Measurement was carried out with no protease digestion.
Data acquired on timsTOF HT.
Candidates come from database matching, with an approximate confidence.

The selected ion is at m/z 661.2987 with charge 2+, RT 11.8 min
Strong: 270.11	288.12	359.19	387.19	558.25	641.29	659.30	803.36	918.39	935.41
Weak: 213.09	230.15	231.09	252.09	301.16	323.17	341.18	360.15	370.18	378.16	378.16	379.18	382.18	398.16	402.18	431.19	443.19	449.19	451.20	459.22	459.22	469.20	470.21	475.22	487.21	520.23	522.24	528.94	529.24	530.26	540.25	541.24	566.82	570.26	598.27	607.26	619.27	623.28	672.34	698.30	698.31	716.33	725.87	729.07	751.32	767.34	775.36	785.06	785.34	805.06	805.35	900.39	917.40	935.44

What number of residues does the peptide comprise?
Length: 15 residues.

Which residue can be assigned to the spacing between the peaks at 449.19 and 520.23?
Subtraction gives 71.04, which matches the residue mass of alanine (A) (71.04).

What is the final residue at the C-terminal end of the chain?
N, that is, asparagine.

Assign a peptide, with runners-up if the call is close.
* (ac)-STGVPSGSSAATGSN (confidence 99%)

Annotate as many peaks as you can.
y4 378.16, y5 449.19, y6 520.23, y7 607.26, y9 751.32, y11 935.41, b2 231.09, b3 288.12, b4 387.19, y4-H2O 360.15, y5-H2O 431.19, y11-H2O 917.40, y11-NH3 918.39, b2-H2O 213.09, b3-H2O 270.11, a4 359.19, PSGSSA internal 487.21

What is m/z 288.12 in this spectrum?
For m/z 288.12, the assignment is b3: the first 3 residues (STG), charge 1+.